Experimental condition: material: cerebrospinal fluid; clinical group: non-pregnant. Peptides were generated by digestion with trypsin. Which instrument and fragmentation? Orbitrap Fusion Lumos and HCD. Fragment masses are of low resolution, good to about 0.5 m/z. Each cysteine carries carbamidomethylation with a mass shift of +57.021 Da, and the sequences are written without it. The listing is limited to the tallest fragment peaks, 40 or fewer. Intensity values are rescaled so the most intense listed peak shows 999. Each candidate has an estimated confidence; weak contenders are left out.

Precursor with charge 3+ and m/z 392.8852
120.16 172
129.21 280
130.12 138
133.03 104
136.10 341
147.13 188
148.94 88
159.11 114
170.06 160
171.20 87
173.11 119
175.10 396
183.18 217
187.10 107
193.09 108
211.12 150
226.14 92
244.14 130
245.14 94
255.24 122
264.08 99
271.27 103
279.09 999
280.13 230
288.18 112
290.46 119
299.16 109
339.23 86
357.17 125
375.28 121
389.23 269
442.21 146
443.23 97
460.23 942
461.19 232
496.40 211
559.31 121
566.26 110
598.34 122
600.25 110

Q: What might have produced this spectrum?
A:
1. DKLCTVATLR [secure, 99%]

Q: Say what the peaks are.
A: 460.23 = y4; 175.10 = y1; 389.23 = y3; 461.19 = y4 M+1; 442.21 = y4-H2O; 244.14 = b2; 357.17 = b3; 559.31 = y5; 288.18 = y2; 600.25 = b5-H2O; 226.14 = b2-H2O

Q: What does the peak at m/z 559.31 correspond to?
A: At m/z 559.31: y5, corresponding to the last 5 residues (VATLR), charge 1+.

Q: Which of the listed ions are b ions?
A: b2 and b3.

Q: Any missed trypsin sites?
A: Number missed: 1, directly after K2.